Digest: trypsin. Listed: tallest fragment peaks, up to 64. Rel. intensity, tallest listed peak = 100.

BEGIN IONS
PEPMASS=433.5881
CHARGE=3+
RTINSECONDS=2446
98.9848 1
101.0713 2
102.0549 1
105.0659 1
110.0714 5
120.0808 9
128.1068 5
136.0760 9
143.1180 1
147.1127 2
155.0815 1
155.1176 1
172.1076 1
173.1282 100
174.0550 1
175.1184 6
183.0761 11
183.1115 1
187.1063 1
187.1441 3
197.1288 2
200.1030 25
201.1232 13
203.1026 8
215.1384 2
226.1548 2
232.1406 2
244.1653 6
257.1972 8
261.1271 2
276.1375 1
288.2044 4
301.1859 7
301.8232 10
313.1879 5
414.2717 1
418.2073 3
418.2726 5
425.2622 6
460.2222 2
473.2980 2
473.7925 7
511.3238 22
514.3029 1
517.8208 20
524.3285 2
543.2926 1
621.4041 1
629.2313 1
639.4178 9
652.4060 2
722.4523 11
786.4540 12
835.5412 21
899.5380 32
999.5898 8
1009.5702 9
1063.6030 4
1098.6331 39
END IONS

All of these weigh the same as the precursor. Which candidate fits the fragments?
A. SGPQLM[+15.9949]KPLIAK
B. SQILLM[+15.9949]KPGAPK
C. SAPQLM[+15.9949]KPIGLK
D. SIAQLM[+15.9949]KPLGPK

SIAQLM[+15.9949]KPLGPK, choice D. Matching b and y ions: 1 for A, 2 for B, 1 for C and 11 for D.

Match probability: 0.99
Identified fragments: a2 = 173.13 | y10 = 1098.63 | y8 = 899.54 | int(AQ) = 200.10 | y5 = 511.32 | y8-CH4SO = 835.54 | b2 = 201.12 | y7 = 786.45 | y7-CH4SO = 722.45 | y6 = 639.42 | y3 = 301.19 | y2 = 244.17 | int(IAQ) = 313.19 | y1 = 147.11 | y2-H2O = 226.15 | Imm-Q = 101.07 | int(AQLM[+15.9949]) = 460.22 | int(LM[+15.9949]) = 261.13 | y4 = 414.27 | b2-H2O = 183.11 | int(GP) = 155.08 | int(AQ-CO) = 172.11 | y9++ = 514.30 | int(M[+15.9949]K) = 276.14